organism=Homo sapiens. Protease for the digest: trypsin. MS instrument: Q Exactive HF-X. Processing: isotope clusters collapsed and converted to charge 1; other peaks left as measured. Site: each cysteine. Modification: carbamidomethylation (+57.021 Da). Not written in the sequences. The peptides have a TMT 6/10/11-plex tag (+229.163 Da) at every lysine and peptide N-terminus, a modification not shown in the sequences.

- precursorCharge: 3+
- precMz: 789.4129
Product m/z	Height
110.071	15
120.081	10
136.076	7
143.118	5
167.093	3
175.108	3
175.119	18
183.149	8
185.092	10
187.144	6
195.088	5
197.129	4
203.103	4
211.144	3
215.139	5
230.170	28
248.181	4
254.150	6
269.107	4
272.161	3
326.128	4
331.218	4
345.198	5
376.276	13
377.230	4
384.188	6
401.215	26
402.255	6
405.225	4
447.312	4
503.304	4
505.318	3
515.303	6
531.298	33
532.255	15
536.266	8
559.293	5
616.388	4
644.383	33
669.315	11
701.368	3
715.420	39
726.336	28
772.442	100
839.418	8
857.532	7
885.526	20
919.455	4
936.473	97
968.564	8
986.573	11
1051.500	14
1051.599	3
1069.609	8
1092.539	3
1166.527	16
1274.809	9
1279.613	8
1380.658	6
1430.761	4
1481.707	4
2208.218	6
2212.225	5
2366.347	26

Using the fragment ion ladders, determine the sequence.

The precursor's neutral mass is 2365.217 Da, given m/z 789.4129 and charge 3+.

y ions: C-terminus first, starting mass water plus a proton (19.018):
y1 175.119: +156.101 = R
y3 401.215: +226.096 = a gap consistent with E + P
y4 532.255: +131.040 = M
y5 669.315: +137.060 = H
y6 726.336: +57.021 = G
y7 839.418: +113.082 = L/I
y8 936.473: +97.055 = P
y9 1051.500: +115.027 = D
y10 1166.527: +115.027 = D
y11 1279.613: +113.086 = L/I
y12 1380.658: +101.045 = T
y13 1481.707: +101.049 = T
Mass difference, last y ion to MH+: 884.52 = a gap of unknown composition

b series, N-terminal residue first, counted from a proton (1.007):
b1 331.218: +330.211 = T with the terminal +229.16
b2 402.255: +71.037 = A
b3 531.298: +129.043 = E
b4 644.383: +113.085 = L/I
b5 715.420: +71.037 = A
b6 772.442: +57.022 = G
b7 885.526: +113.084 = L/I
b8 986.573: +101.047 = T
b 1430.761: +444.188 = a gap of unknown composition

Sequence with mass gaps: TAELAGLTTLDDPLGHM[226.096 Da]R. Each L may be isoleucine.

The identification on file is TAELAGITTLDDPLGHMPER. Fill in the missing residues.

PE weighs 226.095, for the gap of 226.096.
The peptide's calculated mass is 2365.215 Da.

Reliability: 0.99
Peak annotations: 110.071 is imm. H | 167.093 is internal GH-CO | 175.108 is internal TT-CO | 175.119 is y1 | 183.149 is internal PL-CO | 185.092 is internal TT-H2O | 187.144 is internal IT-CO | 195.088 is internal GH | 197.129 is internal IT-H2O | 203.103 is internal TT | 211.144 is internal PL | 215.139 is internal IT | 230.170 is tag ion | 254.150 is internal GIT-H2O | 269.107 is internal HM | 272.161 is internal GIT | 326.128 is internal GHM | 331.218 is b1 | 384.188 is y3-NH3 | 401.215 is y3 | 402.255 is b2 | 405.225 is internal PLGH | 503.304 is a3 | 531.298 is b3 | 532.255 is y4 | 536.266 is internal PLGHM | 616.388 is a4 | 644.383 is b4 | 669.315 is y5 | 715.420 is b5 | 726.336 is y6 | 772.442 is b6 | 839.418 is y7 | 857.532 is a7 | 885.526 is b7 | 919.455 is y8-NH3 | 936.473 is y8 | 968.564 is b8-H2O | 986.573 is b8 | 1051.500 is y9 | 1069.609 is b9-H2O | 1166.527 is y10 | 1279.613 is y11 | 1380.658 is y12 | 1430.761 is b12 | 1481.707 is y13